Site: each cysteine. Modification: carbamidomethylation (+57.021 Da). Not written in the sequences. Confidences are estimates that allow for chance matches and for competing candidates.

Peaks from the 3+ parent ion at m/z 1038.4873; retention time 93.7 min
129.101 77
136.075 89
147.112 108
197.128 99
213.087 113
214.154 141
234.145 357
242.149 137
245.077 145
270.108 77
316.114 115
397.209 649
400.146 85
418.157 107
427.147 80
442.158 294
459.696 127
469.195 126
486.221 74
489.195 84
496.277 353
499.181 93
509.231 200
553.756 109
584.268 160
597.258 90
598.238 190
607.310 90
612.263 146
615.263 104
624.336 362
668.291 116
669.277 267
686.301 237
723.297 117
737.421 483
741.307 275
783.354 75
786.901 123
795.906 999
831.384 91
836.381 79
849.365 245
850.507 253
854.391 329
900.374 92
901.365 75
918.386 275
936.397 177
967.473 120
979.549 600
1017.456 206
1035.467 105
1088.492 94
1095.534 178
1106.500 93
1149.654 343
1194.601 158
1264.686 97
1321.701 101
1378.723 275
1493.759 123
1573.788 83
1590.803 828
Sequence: QIEDEAYSVASDSGAPDGGDGIEILQVYSK
P(correct): 99%
PTMs: none | Precursor error: +1.3 ppm | Explained intensity: 78% | Bond coverage: 22 of 29 | From protein: WPP domain-containing protein (KIW84_051413, A0A9D4WM09) | Organism: Pisum sativum | Precursor neutral mass: 3112.440 Da | Stretches of unproven order: Q1-I2, E3-D4, S11-A15, G21-I22
Peak identities: y1 +K 147.11, y2 +S 234.15, y3 +Y 397.21, y4 +V 496.28, y5 +Q 624.34, y6 +L 737.42, y7 +I 850.51, y8 +E 979.55, y10 +GI 1149.65, y11 +D 1264.69, y12 +G 1321.70, y13 +G 1378.72, y14 +D 1493.76, y15 +P 1590.80, y15++ 795.91, b2 +QI 242.15, b4 +ED 486.22, b5 +E 615.26, b6 +A 686.30, b7 +Y 849.37, b8 +S 936.40, b9 +V 1035.47, b10 +A 1106.50, y1-H2O 129.10, y5-NH3 607.31, y15-NH3 1573.79, y15-H2O++ 786.90, b4-NH3 469.20, b5-H2O 597.26, b5-NH3 598.24, b6-H2O 668.29, b6-NH3 669.28, b8-H2O 918.39, b9-H2O 1017.46, b10-H2O 1088.49, a2 214.15, int. PD 213.09, int. ED 245.08, int. PDG 270.11, int. DEA 316.11, int. PDGGD 442.16, int. PDGGDG 499.18, Y immonium 136.08

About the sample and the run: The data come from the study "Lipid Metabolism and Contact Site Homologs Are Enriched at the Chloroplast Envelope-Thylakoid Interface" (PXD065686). Sample species: Lathyrus oleraceus. Recorded for this sample: material: chloroplast membrane fraction; extract: sucrose gradient membrane fraction, in-gel tryptic digest. enzyme=trypsin. Analysis was carried out on Orbitrap Eclipse.